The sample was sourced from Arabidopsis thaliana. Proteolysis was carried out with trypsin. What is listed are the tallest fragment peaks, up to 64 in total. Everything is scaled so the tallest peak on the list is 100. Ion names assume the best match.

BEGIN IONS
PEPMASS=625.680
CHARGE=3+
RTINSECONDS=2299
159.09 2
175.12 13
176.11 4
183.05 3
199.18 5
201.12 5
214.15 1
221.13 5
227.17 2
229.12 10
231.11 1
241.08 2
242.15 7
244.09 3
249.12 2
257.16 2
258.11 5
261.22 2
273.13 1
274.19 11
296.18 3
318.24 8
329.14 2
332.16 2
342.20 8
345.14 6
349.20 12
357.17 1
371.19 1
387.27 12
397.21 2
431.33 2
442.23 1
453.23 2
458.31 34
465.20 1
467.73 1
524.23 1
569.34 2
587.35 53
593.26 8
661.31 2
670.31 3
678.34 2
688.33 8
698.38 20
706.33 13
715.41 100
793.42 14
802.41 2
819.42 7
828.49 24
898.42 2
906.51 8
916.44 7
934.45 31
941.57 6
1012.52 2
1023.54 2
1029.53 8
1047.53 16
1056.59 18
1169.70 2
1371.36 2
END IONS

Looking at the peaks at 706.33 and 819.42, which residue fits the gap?
The spacing comes out at 113.09. That corresponds to leucine or isoleucine (L/I), residue mass 113.08.

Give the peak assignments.
y1+ +R (175.12) | y2+ +V (274.19) | y3+ +I (387.27) | y4+ +A (458.31) | y5+ +E (587.35) | y6+ +Q (715.41) | y7+ +L (828.49) | y8+ +L (941.57) | y9+ +D (1056.59) | b2+ +FT (249.12) | b4+ +TD (465.20) | b5+ +Q (593.26) | b6+ +L (706.33) | b7+ +L (819.42) | b8+ +D (934.45) | b9+ +L (1047.53) | y2-NH3+ (257.16) | y5-H2O+ (569.34) | y6-NH3+ (698.38) | y6-H2O++ (349.20) | b2-H2O+ (231.11) | b3-H2O+ (332.16) | b6-H2O+ (688.33) | b8-H2O+ (916.44) | b9-H2O+ (1029.53) | a2+ (221.13) | a6+ (678.34) | internal LL-CO (199.18) | internal QL-CO (214.15) | internal LL (227.17) | internal QL (242.15) | internal DQ (244.09) | internal QE (258.11) | internal QEA (329.14) | internal LLD (342.20) | internal TDQ (345.14) | internal DQL (357.17) | internal LQEA (442.23)

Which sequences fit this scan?
1. FTTDQLLDLLQEAIVR (99%)